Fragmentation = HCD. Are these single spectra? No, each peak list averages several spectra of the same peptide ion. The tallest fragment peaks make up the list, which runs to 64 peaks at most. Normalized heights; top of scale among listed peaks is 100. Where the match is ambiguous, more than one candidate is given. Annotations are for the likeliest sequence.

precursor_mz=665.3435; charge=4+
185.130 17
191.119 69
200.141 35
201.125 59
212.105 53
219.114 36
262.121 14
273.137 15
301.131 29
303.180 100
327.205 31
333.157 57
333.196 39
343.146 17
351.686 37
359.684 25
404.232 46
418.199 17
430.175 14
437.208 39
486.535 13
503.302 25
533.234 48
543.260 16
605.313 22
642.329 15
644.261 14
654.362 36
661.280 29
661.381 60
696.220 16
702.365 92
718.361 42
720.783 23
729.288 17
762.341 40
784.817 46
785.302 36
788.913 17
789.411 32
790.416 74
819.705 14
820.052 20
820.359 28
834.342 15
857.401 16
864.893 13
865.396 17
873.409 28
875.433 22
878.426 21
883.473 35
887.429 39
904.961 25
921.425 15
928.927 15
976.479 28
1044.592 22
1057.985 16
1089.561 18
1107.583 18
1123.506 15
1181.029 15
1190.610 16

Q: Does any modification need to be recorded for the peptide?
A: No, nothing to report.

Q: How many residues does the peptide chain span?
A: 23 residues.

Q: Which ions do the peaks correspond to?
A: 303.180 [y2+], 533.234 [y4+], 762.341 [y6+], 875.433 [y7+], 976.479 [y8+], 1089.561 [y9+], 1190.610 [y10+], 887.429 [y15++], 219.114 [b2+], 333.157 [b3+], 644.261 [y5-NH3+], 878.426 [y15-H2O++], 883.473 [b16-H2O++], 191.119 [a2+], 327.205 [int PTK]

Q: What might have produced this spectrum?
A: AFNLPTKLPEGYHTLTLTQDDQR
Probability correct: 0.99

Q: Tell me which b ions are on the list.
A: b2 and b3.

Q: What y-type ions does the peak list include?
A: y2, y4, y6, y7, y8, y9, y10 and y15.

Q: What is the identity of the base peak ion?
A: The ion y2+ accounts for m/z 303.180: the last 2 residues (QR), charge 1+.

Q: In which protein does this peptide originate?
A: 4-alpha-glucanotransferase (malQ, P15977), residues 97 to 119.